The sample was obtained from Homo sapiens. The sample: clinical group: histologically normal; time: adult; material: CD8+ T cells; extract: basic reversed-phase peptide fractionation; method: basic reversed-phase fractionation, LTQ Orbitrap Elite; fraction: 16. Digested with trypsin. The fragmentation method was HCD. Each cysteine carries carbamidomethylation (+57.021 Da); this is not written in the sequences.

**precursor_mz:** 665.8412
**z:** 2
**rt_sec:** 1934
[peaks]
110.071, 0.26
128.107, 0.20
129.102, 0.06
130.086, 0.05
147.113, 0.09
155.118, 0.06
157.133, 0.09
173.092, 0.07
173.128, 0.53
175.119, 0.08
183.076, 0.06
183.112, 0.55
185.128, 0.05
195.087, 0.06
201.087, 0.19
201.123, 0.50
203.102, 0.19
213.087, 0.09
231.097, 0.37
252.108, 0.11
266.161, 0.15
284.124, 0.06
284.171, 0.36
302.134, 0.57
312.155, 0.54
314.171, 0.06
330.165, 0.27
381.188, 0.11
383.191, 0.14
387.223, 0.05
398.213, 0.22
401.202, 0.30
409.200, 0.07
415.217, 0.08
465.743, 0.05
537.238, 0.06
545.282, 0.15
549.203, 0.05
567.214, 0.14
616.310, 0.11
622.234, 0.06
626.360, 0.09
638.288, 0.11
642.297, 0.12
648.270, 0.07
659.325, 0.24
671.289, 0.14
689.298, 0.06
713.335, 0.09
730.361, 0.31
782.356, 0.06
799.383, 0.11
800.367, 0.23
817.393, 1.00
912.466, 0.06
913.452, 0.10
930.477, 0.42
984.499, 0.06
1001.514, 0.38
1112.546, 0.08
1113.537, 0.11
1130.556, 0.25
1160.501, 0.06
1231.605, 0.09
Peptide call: VTEALSANFNHK
ID confidence: 0.99
Modified residues: none; Chemical formula: C58H91N17O19; Theoretical neutral mass: 1329.6677 Da; Backbone bonds with an ion: 11 of 11; Species: Homo sapiens; Stretches of unproven order: none
Ion assignments: 147.11 [y1]; 284.17 [y2]; 398.21 [y3]; 545.28 [y4]; 659.33 [y5]; 730.36 [y6]; 817.39 [y7]; 409.20 [y7++]; 930.48 [y8]; 465.74 [y8++]; 1001.51 [y9]; 1130.56 [y10]; 1231.61 [y11]; 616.31 [y11++]; 201.12 [b2]; 330.17 [b3]; 401.20 [b4]; 129.10 [y1-H2O]; 130.09 [y1-NH3]; 266.16 [y2-H2O]; 381.19 [y3-NH3]; 642.30 [y5-NH3]; 713.34 [y6-NH3]; 799.38 [y7-H2O]; 800.37 [y7-NH3]; 912.47 [y8-H2O]; 913.45 [y8-NH3]; 1112.55 [y10-H2O]; 1113.54 [y10-NH3]; 183.11 [b2-H2O]; 312.16 [b3-H2O]; 383.19 [b4-H2O]; 173.13 [a2]; 157.13 [internal AL-CO]; 173.09 [internal EA-CO]; 183.08 [internal EA-H2O]; 185.13 [internal AL]; 201.09 [internal EA]; 203.10 [internal TE-CO]; 213.09 [internal TE-H2O]; 231.10 [internal TE]; 252.11 [internal NH]; 284.12 [internal TEA-H2O]; 302.13 [internal TEA]; 314.17 [internal EAL]; 415.22 [internal TEAL]; 110.07 [immonium H]